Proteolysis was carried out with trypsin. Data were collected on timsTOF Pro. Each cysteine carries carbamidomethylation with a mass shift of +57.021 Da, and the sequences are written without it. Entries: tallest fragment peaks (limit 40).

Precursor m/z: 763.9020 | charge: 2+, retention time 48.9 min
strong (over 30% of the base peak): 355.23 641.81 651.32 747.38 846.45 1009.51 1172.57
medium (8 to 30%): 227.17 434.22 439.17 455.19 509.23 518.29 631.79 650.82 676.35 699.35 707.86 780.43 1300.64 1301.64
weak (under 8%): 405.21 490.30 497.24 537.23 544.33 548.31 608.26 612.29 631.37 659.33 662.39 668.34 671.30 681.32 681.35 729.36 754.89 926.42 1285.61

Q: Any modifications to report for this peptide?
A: No, there is none to report.

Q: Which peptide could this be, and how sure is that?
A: ILQYYVAELDATK (almost certain)

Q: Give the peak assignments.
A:
227.17 → b2
355.23 → b3
405.21 → int LQY
434.22 → y4
455.19 → int QYY
490.30 → a4
497.24 → int YYVA
518.29 → b4
641.81 → y11-H2O^2
650.82 → y11^2
659.33 → y6-NH3
676.35 → y6
681.35 → b5
729.36 → y7-H2O
747.38 → y7
754.89 → prec-H2O^2
780.43 → b6
846.45 → y8
1009.51 → y9
1172.57 → y10
1300.64 → y11
1301.64 → y11 iso1

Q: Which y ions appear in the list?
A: y4, y6, y7, y8, y9, y10 and y11.